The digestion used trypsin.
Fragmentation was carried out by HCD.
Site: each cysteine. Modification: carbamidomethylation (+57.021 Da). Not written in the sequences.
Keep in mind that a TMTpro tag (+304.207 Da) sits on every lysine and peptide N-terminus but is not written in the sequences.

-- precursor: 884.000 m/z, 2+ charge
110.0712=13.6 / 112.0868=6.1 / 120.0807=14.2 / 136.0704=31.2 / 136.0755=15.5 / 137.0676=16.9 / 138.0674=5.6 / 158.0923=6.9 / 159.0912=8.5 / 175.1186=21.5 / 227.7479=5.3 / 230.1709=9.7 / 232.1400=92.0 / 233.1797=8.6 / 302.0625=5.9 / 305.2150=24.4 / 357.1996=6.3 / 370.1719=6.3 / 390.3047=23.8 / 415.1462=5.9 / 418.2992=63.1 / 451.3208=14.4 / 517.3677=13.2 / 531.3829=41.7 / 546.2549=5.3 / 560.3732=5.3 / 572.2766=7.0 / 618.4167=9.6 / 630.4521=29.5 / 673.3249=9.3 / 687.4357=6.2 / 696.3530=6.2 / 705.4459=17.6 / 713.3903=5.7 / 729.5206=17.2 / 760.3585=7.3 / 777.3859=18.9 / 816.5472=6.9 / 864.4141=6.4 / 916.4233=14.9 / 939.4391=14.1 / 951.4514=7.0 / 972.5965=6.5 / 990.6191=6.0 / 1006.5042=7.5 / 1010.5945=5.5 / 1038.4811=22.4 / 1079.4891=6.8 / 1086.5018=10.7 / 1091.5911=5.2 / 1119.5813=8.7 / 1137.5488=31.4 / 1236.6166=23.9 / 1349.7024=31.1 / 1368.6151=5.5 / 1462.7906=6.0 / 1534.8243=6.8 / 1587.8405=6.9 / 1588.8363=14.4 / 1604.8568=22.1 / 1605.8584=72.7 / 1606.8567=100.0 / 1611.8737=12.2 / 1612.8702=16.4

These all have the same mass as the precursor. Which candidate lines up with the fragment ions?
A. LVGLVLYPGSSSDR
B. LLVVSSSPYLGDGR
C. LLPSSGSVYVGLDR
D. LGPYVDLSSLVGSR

B
Count the b and y ions that match: 4 for A, 15 for B, 5 for C and 3 for D.

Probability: 99%
Annotation:
y1+ 175.1186
y2+ 232.1400
y7+ 777.3859
y8+ 864.4141
y9+ 951.4514
y10+ 1038.4811
y11+ 1137.5488
y12+ 1236.6166
y13+ 1349.7024
b1+ 418.2992
b2+ 531.3829
b3+ 630.4521
b4+ 729.5206
b5+ 816.5472
b7+ 990.6191
y1-NH3+ 158.0923
y7-NH3+ 760.3585
b7-H2O+ 972.5965
a1+ 390.3047
internal PYLGD 546.2549
imm R-NH3 112.0868
imm Y 136.0755
tag ion 305.2150